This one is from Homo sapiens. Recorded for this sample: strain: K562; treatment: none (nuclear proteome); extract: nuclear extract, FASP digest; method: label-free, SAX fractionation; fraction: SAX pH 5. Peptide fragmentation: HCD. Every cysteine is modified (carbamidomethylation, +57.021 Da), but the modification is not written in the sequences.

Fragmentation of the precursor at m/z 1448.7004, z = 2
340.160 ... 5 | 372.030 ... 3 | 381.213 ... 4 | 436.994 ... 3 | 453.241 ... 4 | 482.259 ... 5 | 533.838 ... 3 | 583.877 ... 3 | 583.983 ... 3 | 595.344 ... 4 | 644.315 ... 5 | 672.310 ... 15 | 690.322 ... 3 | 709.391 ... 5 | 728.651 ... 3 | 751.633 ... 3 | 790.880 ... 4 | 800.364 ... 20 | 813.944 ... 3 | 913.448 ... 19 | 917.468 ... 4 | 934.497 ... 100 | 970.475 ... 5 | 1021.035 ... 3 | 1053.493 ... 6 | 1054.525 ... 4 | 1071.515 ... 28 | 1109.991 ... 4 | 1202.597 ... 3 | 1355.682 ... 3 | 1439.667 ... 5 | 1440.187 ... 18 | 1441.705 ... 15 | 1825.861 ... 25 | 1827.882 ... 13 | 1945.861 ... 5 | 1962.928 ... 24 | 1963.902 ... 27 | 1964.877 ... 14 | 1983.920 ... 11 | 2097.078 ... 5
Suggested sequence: GLSNYHQLGTPGTESCFIPQNLTSFK
Assignment confidence: 90%
PTMs: only the fixed ones
Formula: C128H194N34O41S
Calculated mass: 2895.3861 Da
Matched intensity: 76%
Cleavages seen: 11 of 25
Protein: Regulator of chromosome condensation (RCC1, P18754)
Species: Homo sapiens
Observed mass: 2895.386 Da
Assignments: 340.160 [int(PQN)]; 381.213 [y3]; 453.241 [int(IPQN)]; 482.259 [y4]; 595.344 [y5]; 644.315 [a6]; 672.310 [b6]; 709.391 [y6]; 800.364 [b7]; 913.448 [b8]; 917.468 [y8-NH3]; 934.497 [y8]; 970.475 [b9]; 1053.493 [b10-H2O]; 1071.515 [b10]; 1439.667 [p-H2O 2+]; 1440.187 [p-NH3 2+]; 1441.705 [y12]; 1825.861 [y16]; 1945.861 [b18-NH3]; 1962.928 [b18]; 1983.920 [y18]